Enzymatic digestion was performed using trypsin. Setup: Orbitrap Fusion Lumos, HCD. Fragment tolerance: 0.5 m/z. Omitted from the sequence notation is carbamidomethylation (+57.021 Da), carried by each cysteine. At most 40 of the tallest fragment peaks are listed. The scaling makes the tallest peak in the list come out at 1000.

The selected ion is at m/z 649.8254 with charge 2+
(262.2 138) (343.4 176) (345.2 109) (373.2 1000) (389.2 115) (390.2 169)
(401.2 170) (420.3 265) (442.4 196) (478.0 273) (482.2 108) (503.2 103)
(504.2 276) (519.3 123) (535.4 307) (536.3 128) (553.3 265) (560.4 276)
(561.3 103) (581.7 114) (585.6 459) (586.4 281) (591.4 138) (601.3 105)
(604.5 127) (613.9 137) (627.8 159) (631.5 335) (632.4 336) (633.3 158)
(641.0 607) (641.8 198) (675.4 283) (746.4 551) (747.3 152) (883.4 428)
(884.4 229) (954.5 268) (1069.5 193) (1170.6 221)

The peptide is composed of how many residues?
Its length is 12 residues.

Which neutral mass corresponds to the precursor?
Taking the proton mass 1.00728 off the m/z and then multiplying by 2 gives 1297.636 Da.

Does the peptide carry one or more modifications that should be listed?
No, none to report.

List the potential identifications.
KTDAHADSAINR, probability 99%

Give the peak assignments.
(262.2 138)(?) (343.4 176)(?) (345.2 109)(b3) (373.2 1000)(?) (389.2 115)(?) (390.2 169)(?)
(401.2 170)(?) (420.3 265)(?) (442.4 196)(y8(2+)) (478.0 273)(y9(2+)) (482.2 108)(?) (503.2 103)(?)
(504.2 276)(?) (519.3 123)(?) (535.4 307)(y10(2+)) (536.3 128)(?) (553.3 265)(b5) (560.4 276)(y5)
(561.3 103)(y5 iso1) (581.7 114)(?) (585.6 459)(y11(2+)) (586.4 281)(?) (591.4 138)(?) (601.3 105)(?)
(604.5 127)(?) (613.9 137)(?) (627.8 159)(?) (631.5 335)(?) (632.4 336)(?) (633.3 158)(?)
(641.0 607)(parent-H2O(2+)) (641.8 198)(?) (675.4 283)(y6) (746.4 551)(y7) (747.3 152)(y7 iso1) (883.4 428)(y8)
(884.4 229)(y8 iso1) (954.5 268)(y9) (1069.5 193)(y10) (1170.6 221)(y11)

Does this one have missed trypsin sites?
missed=1; after K1.

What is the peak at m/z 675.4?
The ion observed at m/z 675.4 is y6. It represents the last 6 residues (DSAINR), charge 1+.

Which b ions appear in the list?
b3 and b5.

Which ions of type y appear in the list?
y5, y6, y7, y8, y9, y10 and y11.